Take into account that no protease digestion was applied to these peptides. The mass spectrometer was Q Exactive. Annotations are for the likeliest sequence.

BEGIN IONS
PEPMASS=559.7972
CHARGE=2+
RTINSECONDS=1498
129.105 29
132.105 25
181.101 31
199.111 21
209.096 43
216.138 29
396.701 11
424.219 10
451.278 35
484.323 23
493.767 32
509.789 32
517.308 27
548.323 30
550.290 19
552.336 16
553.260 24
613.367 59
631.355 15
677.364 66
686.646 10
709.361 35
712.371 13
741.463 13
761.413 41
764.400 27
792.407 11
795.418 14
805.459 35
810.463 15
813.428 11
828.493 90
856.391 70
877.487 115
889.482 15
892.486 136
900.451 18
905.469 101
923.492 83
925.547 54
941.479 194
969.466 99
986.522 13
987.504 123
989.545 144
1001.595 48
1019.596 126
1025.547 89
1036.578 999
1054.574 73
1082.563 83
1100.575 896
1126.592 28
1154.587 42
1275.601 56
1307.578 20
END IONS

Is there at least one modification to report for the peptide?
Yes (oxidation on M7).

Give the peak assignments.
424.22 (b4-H2O), 484.32 (y4-CH4SO), 548.32 (y4), 553.26 (b5-H2O), 613.37 (y5-CH4SO), 677.36 (y5), 709.36 (b6-H2O), 741.46 (y6-CH4SO), 805.46 (y6), 828.49 (y7-CH4SO), 856.39 (b7-H2O), 892.49 (y7), 923.49 (b8-CH4SO), 925.55 (y8-CH4SO), 989.55 (y8)

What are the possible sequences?
EPSKERM(+15.99)LL
Probability correct: 99%